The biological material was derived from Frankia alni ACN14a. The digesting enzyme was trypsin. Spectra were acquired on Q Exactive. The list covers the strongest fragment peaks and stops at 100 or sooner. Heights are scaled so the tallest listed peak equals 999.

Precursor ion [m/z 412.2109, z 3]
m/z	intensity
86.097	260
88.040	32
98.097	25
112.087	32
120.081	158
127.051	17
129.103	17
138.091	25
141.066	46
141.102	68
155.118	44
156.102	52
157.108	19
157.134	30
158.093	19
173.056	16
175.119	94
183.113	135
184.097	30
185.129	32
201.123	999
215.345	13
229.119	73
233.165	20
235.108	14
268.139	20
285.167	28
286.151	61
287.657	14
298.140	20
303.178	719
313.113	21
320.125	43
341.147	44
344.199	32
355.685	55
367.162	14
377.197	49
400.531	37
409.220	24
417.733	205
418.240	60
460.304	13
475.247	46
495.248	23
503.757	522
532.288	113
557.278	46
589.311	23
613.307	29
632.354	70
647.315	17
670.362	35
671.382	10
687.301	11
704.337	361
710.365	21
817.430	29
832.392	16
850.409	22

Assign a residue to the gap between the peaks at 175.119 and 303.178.
The gap is 128.059, which matches glutamine (Q), residue mass 128.059.

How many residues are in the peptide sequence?
10 residues long.

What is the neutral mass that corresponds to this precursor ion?
By the relation M = (m/z − 1.00728) × 3, M is 1233.611 Da.

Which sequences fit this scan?
#1 DLGDFIRDQR | 99%

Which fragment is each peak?
a2 201.123
y2 303.178
y8++ 503.757
imm L/I 86.097
y6++ 417.733
imm F 120.081
internal-DFIR 532.288
y1 175.119
b2 229.119
y2-NH3 286.151
y7++ 475.247
y4-NH3 557.278
internal-GDF 320.125
y5-NH3 670.362
y5++ 344.199
a1 88.040
imm R-NH3 112.087
y2-H2O 285.167
y8-NH3++ 495.248
y1-NH3 158.093
y1-H2O 157.108
internal-GD 173.056
y4++ 287.657

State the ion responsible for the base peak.
The annotation at m/z 201.123 is a2, which stands for the first 2 residues (DL), charge 1+, minus CO.

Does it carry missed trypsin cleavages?
Yes; the enzyme missed 1, after R7.

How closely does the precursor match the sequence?
The theoretical value, m/z 412.2107, yields a relative error of +0.5 ppm.

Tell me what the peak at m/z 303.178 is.
Ion y2 is the peak at m/z 303.178: the last 2 residues (QR), charge 1+.